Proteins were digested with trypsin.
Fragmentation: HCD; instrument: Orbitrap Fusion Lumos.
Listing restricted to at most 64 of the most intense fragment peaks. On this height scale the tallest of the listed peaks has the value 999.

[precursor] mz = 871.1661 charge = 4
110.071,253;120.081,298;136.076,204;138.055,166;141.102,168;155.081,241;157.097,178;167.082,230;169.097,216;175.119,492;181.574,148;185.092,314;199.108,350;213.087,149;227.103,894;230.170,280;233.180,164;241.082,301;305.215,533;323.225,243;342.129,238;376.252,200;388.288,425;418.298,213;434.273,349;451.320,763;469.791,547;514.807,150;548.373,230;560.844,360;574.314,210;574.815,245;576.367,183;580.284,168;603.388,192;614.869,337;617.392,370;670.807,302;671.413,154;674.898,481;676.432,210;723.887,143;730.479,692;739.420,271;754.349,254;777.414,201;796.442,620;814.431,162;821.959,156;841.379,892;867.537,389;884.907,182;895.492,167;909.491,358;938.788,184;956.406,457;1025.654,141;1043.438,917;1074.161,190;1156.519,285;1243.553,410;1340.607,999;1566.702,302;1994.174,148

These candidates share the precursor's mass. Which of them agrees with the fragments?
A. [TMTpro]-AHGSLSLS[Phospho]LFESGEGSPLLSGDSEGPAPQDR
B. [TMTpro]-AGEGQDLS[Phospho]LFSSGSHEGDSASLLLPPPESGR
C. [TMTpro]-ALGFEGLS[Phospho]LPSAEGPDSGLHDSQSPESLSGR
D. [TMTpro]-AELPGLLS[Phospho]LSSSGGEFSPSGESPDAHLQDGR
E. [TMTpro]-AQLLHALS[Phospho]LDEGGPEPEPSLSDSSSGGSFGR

[TMTpro]-AQLLHALS[Phospho]LDEGGPEPEPSLSDSSSGGSFGR, listed as E. Count of matched b and y ions: 2 for A, 2 for B, 3 for C, 2 for D and 18 for E.

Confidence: very high
Annotation: 1340.607 y14, 1043.438 y11, 227.103 internal PE, 841.379 y9, 730.479 b4, 796.442 b13-98(2+), 469.791 b6(2+), 305.215 cleaved tag, 175.119 y1, 674.898 b10-98(2+), 956.406 y10, 1243.553 y13, 867.537 b5, 617.392 b3, 560.844 b8-98(2+), 909.491 b15-98(2+), 199.108 internal PE-28, 434.273 b5(2+), 185.092 internal PS, 1566.702 y16, 670.807 y14(2+), 120.081 imm(F), 1156.519 y12, 739.420 b11-98(2+), 754.349 y8, 110.071 imm(H), 155.081 internal GP, 167.082 internal PS-18, 376.252 b1, 157.097 internal PS-28, 580.284 y6, 723.887 b10(2+)